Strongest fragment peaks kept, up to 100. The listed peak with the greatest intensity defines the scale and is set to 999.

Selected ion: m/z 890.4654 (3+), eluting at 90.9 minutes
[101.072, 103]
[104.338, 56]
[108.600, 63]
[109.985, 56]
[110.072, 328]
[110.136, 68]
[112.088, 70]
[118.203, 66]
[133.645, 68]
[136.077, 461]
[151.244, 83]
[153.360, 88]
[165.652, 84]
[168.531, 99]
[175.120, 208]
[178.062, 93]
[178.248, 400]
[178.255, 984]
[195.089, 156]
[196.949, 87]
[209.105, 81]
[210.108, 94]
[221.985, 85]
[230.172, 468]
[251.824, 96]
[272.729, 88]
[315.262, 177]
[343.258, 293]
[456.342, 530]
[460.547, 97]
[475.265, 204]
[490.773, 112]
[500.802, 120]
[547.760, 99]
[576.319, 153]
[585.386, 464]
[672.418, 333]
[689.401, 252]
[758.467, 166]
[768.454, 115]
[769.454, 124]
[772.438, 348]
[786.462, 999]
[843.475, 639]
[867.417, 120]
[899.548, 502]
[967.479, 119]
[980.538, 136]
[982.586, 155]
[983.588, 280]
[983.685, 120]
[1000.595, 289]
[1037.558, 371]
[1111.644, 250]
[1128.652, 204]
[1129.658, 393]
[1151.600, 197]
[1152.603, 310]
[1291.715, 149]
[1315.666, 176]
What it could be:
1) (+229.16)-ILESNLTQYYNGHAM(+15.99)LTNSVR - 99%
PTMs: a TMT 6/10/11-plex tag on the N-terminus and oxidation on M15
Molecular formula: C113[13C]4H186N31[15N]O37S
Mass error: +9.8 ppm
Explained intensity: 63%
Bond coverage: 13 of 20
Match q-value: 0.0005
From protein: Outer membrane efflux protein (Dhaf_4480, B8FWI3)
Residues: 94-114
Peak annotations: 101.072 Imm-Q, 110.072 Imm-H, 112.088 Imm-R-NH3, 136.077 Imm-Y, 175.120 y1, 195.089 int. GH, 209.105 int. HA, 230.172 cleaved tag, 315.262 a1, 343.258 b1, 456.342 b2, 475.265 y4, 576.319 y5, 585.386 b3, 672.418 b4, 689.401 y6, 758.467 a5, 768.454 b5-H2O, 772.438 y7-CH4SO, 786.462 b5, 843.475 y8-CH4SO, 899.548 b6, 980.538 y9-CH4SO, 982.586 b7-H2O, 1000.595 b7, 1037.558 y10-CH4SO, 1128.652 b8, 1151.600 y11-CH4SO, 1291.715 b9

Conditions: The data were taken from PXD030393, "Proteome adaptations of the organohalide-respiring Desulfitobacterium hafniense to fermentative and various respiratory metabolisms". Organism of origin: Desulfitobacterium hafniense DCB-2. Sample conditions: strain: DCB-2; material: cells; extract: OFF-Gel peptide fraction; fraction: 09. Protease for the digest: trypsin. MS instrument: Orbitrap Fusion Lumos | fragmentation: HCD.